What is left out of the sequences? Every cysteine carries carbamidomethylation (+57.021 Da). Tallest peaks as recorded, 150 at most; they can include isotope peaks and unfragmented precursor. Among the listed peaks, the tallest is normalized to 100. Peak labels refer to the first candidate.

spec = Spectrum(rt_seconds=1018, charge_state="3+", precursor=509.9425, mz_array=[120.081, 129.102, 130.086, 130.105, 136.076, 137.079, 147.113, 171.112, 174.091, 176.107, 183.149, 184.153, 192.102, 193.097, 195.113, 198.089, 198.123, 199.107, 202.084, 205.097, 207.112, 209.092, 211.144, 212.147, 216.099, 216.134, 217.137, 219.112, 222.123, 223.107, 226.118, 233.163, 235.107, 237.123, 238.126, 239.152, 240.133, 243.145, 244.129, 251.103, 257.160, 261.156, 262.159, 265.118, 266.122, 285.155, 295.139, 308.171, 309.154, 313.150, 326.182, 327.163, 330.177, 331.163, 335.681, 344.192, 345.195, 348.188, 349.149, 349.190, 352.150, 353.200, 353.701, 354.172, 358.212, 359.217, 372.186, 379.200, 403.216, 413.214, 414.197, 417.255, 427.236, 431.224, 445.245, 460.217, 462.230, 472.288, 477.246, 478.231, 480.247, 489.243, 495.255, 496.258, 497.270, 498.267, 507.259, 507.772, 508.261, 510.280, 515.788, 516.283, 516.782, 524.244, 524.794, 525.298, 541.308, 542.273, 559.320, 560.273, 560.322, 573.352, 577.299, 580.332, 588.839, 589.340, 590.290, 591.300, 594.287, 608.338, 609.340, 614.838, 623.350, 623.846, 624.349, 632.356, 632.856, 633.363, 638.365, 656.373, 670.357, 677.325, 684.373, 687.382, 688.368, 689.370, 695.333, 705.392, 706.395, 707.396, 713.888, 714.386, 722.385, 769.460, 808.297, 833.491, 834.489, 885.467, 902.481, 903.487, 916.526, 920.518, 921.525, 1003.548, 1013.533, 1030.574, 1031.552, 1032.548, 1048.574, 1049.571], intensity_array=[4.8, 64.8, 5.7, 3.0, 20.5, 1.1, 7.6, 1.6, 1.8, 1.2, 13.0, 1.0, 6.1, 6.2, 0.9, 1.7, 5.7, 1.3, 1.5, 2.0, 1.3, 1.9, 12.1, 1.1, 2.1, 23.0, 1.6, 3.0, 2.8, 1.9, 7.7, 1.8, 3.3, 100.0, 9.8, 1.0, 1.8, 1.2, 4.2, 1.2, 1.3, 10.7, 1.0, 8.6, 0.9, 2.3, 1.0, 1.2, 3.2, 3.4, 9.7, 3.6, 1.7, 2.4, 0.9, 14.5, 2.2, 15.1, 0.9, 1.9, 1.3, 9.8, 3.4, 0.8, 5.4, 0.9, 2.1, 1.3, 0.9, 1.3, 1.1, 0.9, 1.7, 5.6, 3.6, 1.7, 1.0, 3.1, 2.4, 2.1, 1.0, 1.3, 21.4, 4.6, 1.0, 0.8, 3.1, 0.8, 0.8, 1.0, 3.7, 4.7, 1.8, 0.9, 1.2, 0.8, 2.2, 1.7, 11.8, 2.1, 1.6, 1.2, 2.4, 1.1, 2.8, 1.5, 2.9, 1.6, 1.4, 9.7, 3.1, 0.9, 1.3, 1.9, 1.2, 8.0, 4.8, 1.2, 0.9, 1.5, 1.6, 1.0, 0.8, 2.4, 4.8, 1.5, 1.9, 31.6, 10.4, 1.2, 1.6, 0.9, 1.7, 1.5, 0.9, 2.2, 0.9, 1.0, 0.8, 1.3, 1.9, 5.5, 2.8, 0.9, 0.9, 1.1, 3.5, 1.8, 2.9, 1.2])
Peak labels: 147.11 [y(1)+ +K], 261.16 [y(2)+ +N], 348.19 [y(3)+ +S], 495.26 [y(4)+ +F], 608.34 [y(5)+ +L], 705.39 [y(6)+ +P], 353.20 [y(6)++], 833.49 [y(7)+ +K], 920.52 [y(8)+ +S], 1048.57 [y(9)+ +Q], 524.79 [y(9)++], 588.84 [y(10)++ +K], 632.36 [y(11)++ +S], 713.89 [y(12)++ +Y], 265.12 [b(2)+ +TY], 352.15 [b(3)+ +S], 480.25 [b(4)+ +K], 695.33 [b(6)+ +QS], 129.10 [y(1)-H2O+], 130.09 [y(1)-NH3+], 243.15 [y(2)-H2O+], 244.13 [y(2)-NH3+], 330.18 [y(3)-H2O+], 331.16 [y(3)-NH3+], 477.25 [y(4)-H2O+], 478.23 [y(4)-NH3+], 687.38 [y(6)-H2O+], 688.37 [y(6)-NH3+], 344.19 [y(6)-H2O++], 903.49 [y(8)-NH3+], 1030.57 [y(9)-H2O+], 1031.55 [y(9)-NH3+], 515.79 [y(9)-H2O++], 516.28 [y(9)-NH3++], 580.33 [y(10)-NH3++], 623.35 [y(11)-H2O++], 623.85 [y(11)-NH3++], 462.23 [b(4)-H2O+], 590.29 [b(5)-H2O+], 677.33 [b(6)-H2O+], 403.22 [b(7)-H2O++], 237.12 [a(2)+], 183.15 [int(PL-CO)], 198.09 [int(QS-H2O)], 198.12 [int(SK-H2O)], 202.08 [int(SN)], 207.11 [int(FS-CO)], 211.14 [int(PL)], 216.10 [int(QS)], 216.13 [int(SK)], 223.11 [int(YS-CO)], 235.11 [int(FS)], 251.10 [int(YS)], 257.16 [int(KQ)], 349.15 [int(FSN)], 358.21 [int(PLF)], 379.20 [int(YSK)], 431.22 [int(SKQS)], 445.25 [int(PLFS)], 472.29 [int(KQSK)], 507.26 [int(YSKQ)], 120.08 [F immonium], 136.08 [Y immonium], 130.11 [y(1)-H2O+ M+1], 137.08 [Y immonium M+1], 184.15 [int(PL-CO) M+1], 212.15 [int(PL) M+1], 217.14 [int(SK) M+1], 238.13 [a(2)+ M+1], 262.16 [y(2)+ M+1], 266.12 [b(2)+ M+1], 349.19 [y(3)+ M+1], 353.70 [y(6)++ M+1], 359.22 [int(PLF) M+1], 496.26 [y(4)+ M+1], 508.26 [int(YSKQ) M+1], 516.78 [y(9)-NH3++ M+1], 525.30 [y(9)++ M+1], 589.34 [y(10)++ M+1], 609.34 [y(5)+ M+1], 624.35 [y(11)-NH3++ M+1], 632.86 [y(11)++ M+1], 633.36 [y(11)++ M+2], 689.37 [y(6)-NH3+ M+1], 706.40 [y(6)+ M+1], 707.40 [y(6)+ M+2], 714.39 [y(12)++ M+1], 834.49 [y(7)+ M+1], 921.53 [y(8)+ M+1], 1032.55 [y(9)-NH3+ M+1], 1049.57 [y(9)+ M+1]
Potential peptides: {"TYSKQSKPLFSNK": "very high, 99%"}
PTMs: none
Precursor error: -2.4 ppm
Backbone bonds with an ion: 12 of 12
Neutral mass: 1526.806 Da
Stretches of unproven order: none

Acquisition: The experiment used HCD for fragmentation. Sample: chemically synthesised peptides.